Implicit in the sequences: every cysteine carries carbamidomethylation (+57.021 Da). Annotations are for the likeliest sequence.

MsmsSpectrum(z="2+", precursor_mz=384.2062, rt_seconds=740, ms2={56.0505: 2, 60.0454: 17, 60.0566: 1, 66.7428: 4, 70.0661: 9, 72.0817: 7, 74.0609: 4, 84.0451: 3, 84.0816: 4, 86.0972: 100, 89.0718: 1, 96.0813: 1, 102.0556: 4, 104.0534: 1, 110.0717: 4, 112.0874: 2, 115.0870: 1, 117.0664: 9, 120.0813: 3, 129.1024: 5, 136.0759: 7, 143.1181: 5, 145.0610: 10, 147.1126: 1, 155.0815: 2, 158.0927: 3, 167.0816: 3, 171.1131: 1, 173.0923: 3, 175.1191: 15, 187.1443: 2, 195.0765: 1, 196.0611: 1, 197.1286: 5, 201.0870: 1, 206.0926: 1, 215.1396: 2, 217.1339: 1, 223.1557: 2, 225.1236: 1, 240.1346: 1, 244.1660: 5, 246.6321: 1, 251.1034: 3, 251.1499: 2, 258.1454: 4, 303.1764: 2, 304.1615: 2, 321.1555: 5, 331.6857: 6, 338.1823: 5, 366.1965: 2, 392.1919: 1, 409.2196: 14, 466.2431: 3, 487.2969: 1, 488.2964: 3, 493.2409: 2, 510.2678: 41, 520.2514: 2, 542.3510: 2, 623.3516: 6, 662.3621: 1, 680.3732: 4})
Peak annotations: {"60.05": "a1", "74.06": "imm(T)", "86.10": "imm(L/I)", "112.09": "imm(R-NH3)", "117.07": "a2", "136.08": "imm(Y)", "143.12": "int(GL-CO)", "145.06": "b2", "155.08": "int(TA-H2O)", "158.09": "y1-NH3", "171.11": "int(GL)", "173.09": "int(TA)", "175.12": "y1", "187.14": "int(LT-CO)", "197.13": "int(LT-H2O)", "215.14": "int(LT)", "240.13": "b3-H2O", "246.63": "y4-H2O++", "258.15": "b3", "303.18": "y5-H2O++", "321.16": "y2-NH3", "331.69": "y6-H2O++", "338.18": "y2", "392.19": "y3-NH3", "409.22": "y3", "493.24": "y4-NH3", "510.27": "y4", "623.35": "y5", "662.36": "y6-H2O", "680.37": "y6"}
Peptide call: SGLTAYR, probability 99%
Molecular formula: C33H54N10O11; Precursor error: +0.6 ppm; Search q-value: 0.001; Neutral mass: 766.398 Da; Termini: one end was not made by the enzyme

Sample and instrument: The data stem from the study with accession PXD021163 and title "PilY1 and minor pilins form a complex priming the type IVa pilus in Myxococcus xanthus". The sample analysed here came from Myxococcus xanthus DK 1622. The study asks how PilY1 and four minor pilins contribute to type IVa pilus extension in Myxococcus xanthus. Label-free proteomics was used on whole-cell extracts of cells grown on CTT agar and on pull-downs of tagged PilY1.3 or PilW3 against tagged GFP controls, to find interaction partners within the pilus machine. Sample conditions: strain: DK1622 derivative. Peptides were generated by digestion with trypsin. Mass spectrometer used: Q Exactive.